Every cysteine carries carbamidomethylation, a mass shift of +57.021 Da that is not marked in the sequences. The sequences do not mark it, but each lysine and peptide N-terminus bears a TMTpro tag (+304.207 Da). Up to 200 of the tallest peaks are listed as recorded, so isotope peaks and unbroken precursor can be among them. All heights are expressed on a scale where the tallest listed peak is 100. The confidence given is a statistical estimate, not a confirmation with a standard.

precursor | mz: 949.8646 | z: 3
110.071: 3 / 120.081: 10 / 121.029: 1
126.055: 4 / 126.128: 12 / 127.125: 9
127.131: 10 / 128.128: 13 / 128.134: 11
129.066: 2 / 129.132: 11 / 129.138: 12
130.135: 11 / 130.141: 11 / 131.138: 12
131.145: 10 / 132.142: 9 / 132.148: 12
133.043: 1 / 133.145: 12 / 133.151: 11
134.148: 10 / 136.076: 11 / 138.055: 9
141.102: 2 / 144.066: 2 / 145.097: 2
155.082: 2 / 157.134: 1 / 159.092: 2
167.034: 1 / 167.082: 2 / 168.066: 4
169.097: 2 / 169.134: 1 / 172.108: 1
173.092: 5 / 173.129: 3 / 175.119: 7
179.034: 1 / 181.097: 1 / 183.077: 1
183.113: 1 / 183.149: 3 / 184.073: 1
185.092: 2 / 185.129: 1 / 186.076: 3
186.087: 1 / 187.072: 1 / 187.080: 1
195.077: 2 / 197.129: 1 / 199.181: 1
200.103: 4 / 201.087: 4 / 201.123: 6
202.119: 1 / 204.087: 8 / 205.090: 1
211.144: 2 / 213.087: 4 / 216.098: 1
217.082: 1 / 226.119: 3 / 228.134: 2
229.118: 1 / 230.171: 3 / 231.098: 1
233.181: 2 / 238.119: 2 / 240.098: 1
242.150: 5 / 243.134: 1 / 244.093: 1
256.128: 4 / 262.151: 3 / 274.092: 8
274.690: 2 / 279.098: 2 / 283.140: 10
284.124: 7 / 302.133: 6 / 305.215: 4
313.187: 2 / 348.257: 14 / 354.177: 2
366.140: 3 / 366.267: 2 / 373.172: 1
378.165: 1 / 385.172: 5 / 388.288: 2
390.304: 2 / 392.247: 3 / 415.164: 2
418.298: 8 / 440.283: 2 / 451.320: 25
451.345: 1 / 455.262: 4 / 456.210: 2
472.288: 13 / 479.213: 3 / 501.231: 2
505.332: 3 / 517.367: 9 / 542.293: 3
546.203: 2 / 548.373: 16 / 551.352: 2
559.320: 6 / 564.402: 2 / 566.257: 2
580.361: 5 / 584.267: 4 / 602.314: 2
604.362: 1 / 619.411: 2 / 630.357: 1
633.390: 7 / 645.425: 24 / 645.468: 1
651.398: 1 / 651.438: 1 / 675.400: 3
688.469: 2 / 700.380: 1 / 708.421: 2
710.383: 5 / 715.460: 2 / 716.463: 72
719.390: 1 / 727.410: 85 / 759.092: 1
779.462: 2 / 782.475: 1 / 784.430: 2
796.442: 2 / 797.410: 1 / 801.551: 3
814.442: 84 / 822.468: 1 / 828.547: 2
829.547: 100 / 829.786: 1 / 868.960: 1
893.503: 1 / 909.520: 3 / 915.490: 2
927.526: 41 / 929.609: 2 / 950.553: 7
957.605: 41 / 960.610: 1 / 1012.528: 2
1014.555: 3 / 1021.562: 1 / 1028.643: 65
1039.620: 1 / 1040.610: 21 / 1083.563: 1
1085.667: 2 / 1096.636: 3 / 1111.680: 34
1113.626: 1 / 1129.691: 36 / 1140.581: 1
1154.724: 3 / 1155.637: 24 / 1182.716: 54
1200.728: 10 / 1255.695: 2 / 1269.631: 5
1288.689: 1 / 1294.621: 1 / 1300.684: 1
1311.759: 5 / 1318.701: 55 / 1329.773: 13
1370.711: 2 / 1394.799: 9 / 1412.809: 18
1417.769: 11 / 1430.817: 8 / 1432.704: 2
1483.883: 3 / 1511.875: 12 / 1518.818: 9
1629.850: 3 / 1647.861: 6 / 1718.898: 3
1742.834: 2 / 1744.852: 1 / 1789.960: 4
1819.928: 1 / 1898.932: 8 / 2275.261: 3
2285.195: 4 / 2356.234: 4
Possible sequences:
  LVQAIQATAETVYDILSPASPISR	99%
Mods: only the fixed ones; Chemical formula: C121[13C]7H212N30[15N]2O40; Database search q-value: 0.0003; Protein's organism: Rattus norvegicus
Assigned peaks: reporter ion at 126.13, reporter ion at 127.13, reporter ion at 127.13, reporter ion at 128.13, reporter ion at 128.13, reporter ion at 129.13, reporter ion at 129.14, reporter ion at 130.14, reporter ion at 130.14, reporter ion at 131.14, reporter ion at 131.15, reporter ion at 132.14, reporter ion at 132.15, reporter ion at 133.15, reporter ion at 133.15, reporter ion at 134.15, Y immonium at 136.08, int PA-CO at 141.10, int AT-CO at 145.10, int AT-H2O at 155.08, int AI-CO at 157.13, int SP-H2O at 167.08, int PA at 169.10, int QA-CO at 172.11, int AT at 173.09, int TV-CO at 173.13, y1 at 175.12, int AE-H2O at 183.08, int TV-H2O at 183.11, int PI-CO at 183.15, int SP at 185.09, int AI at 185.13, int QA at 200.10, int AE at 201.09, int TV at 201.12, int PI at 211.14, int ET-H2O at 213.09, y4-NH3²⁺ at 228.13, int DI at 229.12, int ET at 231.10, int SPA-H2O at 238.12, int IQ at 242.15, int SPA at 256.13, y2 at 262.15, int YD at 279.10, int TAE-H2O at 284.12, int TAE at 302.13, intact tag at 305.22, int QAI at 313.19, int ATAE at 373.17, int VYD at 378.17, a1 at 390.30, b1 at 418.30, y4-NH3 at 455.26, y4 at 472.29, int TVYD at 479.21, b2 at 517.37, y5-NH3 at 542.29, y5 at 559.32, y6 at 630.36, b3 at 645.43, a4 at 688.47, y13-H2O²⁺ at 700.38, y7-NH3 at 710.38, b4 at 716.46, y7 at 727.41, y8-NH3 at 797.41, a5 at 801.55, y8 at 814.44, b5 at 829.55, y9-H2O at 909.52, y9 at 927.53, a6 at 929.61, b6 at 957.61, b7 at 1028.64, y10 at 1040.61, b8-H2O at 1111.68, b8 at 1129.69, y11 at 1155.64, b9-H2O at 1182.72, b9 at 1200.73, y12-H2O at 1300.68, b10-H2O at 1311.76, y12 at 1318.70, b10 at 1329.77, b11-H2O at 1412.81, y13 at 1417.77, b11 at 1430.82, b12-H2O at 1511.88, y14 at 1518.82, y15-H2O at 1629.85, y15 at 1647.86, y16 at 1718.90, b14-H2O at 1789.96, y17 at 1819.93

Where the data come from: The sample analysed here came from Rattus norvegicus. For digestion, trypsin was used. Data acquired on Q Exactive HF.